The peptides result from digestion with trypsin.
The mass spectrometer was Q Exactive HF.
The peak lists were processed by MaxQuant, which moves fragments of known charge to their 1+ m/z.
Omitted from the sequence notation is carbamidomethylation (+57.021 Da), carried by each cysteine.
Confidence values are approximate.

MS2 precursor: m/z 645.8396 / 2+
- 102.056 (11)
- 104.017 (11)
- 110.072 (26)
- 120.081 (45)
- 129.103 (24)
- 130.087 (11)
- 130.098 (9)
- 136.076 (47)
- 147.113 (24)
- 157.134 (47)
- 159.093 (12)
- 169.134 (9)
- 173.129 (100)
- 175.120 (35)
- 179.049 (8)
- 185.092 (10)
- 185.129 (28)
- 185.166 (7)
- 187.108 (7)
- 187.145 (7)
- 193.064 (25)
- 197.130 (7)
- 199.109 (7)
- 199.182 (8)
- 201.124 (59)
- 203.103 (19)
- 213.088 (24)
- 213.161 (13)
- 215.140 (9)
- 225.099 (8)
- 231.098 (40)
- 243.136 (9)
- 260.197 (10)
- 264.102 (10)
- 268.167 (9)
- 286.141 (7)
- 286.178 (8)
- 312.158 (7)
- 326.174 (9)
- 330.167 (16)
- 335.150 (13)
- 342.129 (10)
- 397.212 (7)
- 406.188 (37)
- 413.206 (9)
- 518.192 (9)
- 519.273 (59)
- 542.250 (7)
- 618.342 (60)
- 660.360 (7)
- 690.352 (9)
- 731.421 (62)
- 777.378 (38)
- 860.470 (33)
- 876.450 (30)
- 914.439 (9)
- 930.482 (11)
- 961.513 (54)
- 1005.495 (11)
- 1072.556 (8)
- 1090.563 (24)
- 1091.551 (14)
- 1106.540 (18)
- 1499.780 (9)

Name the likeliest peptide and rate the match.
SLETELVLACR, probability 99%

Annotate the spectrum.
102.06,immonium E
157.13,LA-CO internal
173.13,a2
175.12,y1
185.13,LA internal
185.17,LV-CO internal
201.12,b2
203.10,ET-CO internal
213.09,ET-H2O internal
213.16,LV internal
215.14,LE-CO internal
231.10,ET internal
243.14,LE internal
312.16,b3-H2O
330.17,b3
335.15,y2
406.19,y3
413.21,b4-H2O
519.27,y4
542.25,b5-H2O
618.34,y5
731.42,y6
860.47,y7
961.51,y8
1072.56,y9-H2O
1090.56,y9

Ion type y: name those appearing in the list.
y1, y2, y3, y4, y5, y6, y7, y8 and y9.

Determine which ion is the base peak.
m/z 173.129 represents a2, namely the first 2 residues (SL), charge 1+, minus CO.